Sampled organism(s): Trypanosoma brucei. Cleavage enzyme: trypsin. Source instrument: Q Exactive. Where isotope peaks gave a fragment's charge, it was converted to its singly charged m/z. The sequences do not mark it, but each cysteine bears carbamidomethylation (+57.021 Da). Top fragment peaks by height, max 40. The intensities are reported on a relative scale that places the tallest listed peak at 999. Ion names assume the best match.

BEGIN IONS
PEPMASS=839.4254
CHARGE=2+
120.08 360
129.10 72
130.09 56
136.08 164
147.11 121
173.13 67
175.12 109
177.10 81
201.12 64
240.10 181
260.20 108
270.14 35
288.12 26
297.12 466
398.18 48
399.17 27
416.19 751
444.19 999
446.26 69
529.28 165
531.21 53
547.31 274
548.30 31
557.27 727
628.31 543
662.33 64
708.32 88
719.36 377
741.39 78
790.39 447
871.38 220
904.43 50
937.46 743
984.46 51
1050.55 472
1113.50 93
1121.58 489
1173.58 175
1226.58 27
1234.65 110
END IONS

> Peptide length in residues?
Peptide length = 16 residues.

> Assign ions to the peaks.
147.11 y1+ +K, 260.20 y2+ +I, 446.26 y4+ +GE, 547.31 y5+ +T, 662.33 y6+ +D, 719.36 y7+ +G, 790.39 y8+ +A, 937.46 y9+ +F, 1050.55 y10+ +L, 1121.58 y11+ +A, 240.10 b2+ +[Gln->pyro-Glu]-QQ, 297.12 b3+ +G, 444.19 b4+ +F, 557.27 b5+ +L, 628.31 b6+ +A, 741.39 b7+ +L, 129.10 y1-H2O+, 130.09 y1-NH3+, 416.19 a4+, 529.28 a5+, 288.12 internal-TGE, 120.08 imm F

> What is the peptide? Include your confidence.
[Gln->pyro-Glu]-QQGFLALFAGDTGEIK (prob. 0.99)

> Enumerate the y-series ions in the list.
y1, y2, y4, y5, y6, y7, y8, y9, y10 and y11.

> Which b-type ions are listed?
b2, b3, b4, b5, b6 and b7.

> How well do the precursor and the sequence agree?
The theoretical m/z is 839.4278, which gives an error of -2.8 ppm.